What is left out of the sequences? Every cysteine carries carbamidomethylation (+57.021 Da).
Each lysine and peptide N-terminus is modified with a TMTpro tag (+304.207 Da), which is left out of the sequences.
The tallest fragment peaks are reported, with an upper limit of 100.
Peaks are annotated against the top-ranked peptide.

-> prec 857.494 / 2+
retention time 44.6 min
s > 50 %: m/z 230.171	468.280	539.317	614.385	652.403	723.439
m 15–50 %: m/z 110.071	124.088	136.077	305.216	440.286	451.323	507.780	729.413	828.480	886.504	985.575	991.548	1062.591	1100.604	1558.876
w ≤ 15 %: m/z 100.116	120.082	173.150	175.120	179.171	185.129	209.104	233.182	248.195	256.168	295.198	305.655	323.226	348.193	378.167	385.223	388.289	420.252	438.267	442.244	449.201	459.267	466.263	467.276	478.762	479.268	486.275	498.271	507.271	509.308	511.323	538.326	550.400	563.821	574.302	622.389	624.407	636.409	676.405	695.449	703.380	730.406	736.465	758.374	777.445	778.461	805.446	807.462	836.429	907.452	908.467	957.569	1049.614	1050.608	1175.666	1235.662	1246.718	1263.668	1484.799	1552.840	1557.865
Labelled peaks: 136.077 -> imm Y; 185.129 -> internal-AL; 256.168 -> internal-ALA; 305.216 -> whole tag; 348.193 -> internal-LAY; 378.167 -> internal-YVD; 440.286 -> a1; 451.323 -> y1; 468.280 -> b1; 511.323 -> a2; 539.317 -> b2; 614.385 -> y2; 624.407 -> a3; 652.403 -> b3; 695.449 -> a4; 723.439 -> b4; 729.413 -> y3; 828.480 -> y4; 886.504 -> b5; 985.575 -> b6; 991.548 -> y5; 1062.591 -> y6; 1100.604 -> b7; 1175.666 -> y7; 1235.662 -> a8; 1246.718 -> y8; 1263.668 -> b8
Possible sequences:
- YALAYVDYK: almost certain
Modified residues: only the fixed ones | Theoretical neutral mass: 1712.9635 Da | Matched intensity: 68% | Backbone bonds with an ion: 8 of 8 | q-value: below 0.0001 | Protein's organism: Mus musculus | Residues the ladder does not order: none

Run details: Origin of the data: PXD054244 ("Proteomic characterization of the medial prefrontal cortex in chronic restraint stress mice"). Taxonomy: Mus musculus. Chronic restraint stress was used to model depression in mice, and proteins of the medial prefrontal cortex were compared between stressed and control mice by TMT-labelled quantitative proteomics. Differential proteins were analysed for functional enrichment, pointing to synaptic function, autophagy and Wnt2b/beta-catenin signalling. Sample conditions: material: medial prefrontal cortex. Proteins were digested with trypsin. The data come from Orbitrap Fusion Lumos.